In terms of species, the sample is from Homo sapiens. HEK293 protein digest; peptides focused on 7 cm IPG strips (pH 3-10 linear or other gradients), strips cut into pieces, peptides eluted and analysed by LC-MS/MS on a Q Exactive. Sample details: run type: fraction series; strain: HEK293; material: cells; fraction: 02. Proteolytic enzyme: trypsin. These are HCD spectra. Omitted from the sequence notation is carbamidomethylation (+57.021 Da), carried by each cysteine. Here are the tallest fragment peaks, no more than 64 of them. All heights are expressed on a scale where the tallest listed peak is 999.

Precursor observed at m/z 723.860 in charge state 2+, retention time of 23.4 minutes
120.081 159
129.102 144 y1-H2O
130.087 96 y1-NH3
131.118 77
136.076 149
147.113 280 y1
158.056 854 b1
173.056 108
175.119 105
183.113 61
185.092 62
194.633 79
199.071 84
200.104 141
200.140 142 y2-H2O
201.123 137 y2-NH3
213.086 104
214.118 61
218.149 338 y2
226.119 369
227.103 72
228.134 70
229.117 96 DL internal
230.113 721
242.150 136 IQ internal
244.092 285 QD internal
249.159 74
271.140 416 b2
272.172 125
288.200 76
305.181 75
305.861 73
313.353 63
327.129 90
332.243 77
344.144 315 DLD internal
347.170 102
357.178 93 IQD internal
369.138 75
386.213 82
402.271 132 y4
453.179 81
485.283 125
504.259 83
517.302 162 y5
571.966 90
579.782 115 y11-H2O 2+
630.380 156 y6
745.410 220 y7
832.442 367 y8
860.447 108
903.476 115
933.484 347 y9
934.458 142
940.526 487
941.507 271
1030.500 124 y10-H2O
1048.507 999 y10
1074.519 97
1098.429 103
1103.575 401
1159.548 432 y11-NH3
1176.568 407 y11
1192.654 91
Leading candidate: (carb)-NIQDTSDLDAIAK (secure, 99%)
Molecular formula: C59H99N17O25
Calculated mass: 1445.6998 Da
Taxon: Homo sapiens
Precursor neutral mass: 1445.705 Da